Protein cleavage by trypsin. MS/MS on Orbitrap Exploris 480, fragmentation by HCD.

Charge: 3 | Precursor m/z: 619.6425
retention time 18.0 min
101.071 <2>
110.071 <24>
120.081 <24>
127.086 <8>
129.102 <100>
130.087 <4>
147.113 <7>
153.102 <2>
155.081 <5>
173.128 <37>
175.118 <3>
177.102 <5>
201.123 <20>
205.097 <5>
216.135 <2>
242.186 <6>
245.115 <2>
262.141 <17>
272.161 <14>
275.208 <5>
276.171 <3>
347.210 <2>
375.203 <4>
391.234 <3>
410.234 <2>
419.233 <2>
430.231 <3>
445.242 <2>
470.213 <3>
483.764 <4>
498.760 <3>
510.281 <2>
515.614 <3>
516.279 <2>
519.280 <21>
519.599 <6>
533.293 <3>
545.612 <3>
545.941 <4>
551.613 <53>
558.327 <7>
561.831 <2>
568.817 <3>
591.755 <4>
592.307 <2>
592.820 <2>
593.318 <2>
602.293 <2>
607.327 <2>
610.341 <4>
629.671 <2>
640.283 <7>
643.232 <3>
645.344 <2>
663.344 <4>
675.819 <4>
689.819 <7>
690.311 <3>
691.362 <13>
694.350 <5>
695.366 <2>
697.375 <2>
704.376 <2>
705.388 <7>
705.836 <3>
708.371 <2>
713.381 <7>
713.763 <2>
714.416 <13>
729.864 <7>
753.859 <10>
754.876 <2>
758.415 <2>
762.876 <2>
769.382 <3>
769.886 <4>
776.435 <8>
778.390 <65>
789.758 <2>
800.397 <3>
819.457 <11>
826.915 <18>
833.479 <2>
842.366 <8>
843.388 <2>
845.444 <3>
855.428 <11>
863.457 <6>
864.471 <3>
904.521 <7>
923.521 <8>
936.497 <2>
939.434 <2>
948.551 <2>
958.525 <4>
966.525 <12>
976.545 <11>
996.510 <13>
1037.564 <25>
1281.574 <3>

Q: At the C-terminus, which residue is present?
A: It is lysine (K).

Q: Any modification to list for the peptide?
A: Yes. What should be reported: propionamide on C6.

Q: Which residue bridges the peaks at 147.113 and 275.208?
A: The residue mass of lysine (K) is 128.095, which matches the gap of 128.095.

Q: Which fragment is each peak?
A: 147.11 [y1], 275.21 [y2], 714.42 [y6], 607.33 [y10²⁺], 694.35 [y11²⁺], 729.86 [y12²⁺], 778.39 [y13²⁺], 826.92 [y14²⁺], 551.61 [y14³⁺], 855.43 [y15²⁺], 205.10 [b2], 129.10 [y1-H2O], 130.09 [y1-NH3], 533.29 [y9-NH3²⁺], 769.38 [y13-H2O²⁺], 769.89 [y13-NH3²⁺], 177.10 [a2], 120.08 [Imm-F]

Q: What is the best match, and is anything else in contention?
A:
- FGPPAC[Propionamide]MPRDPENVKK [85%]
- something unlisted [15%]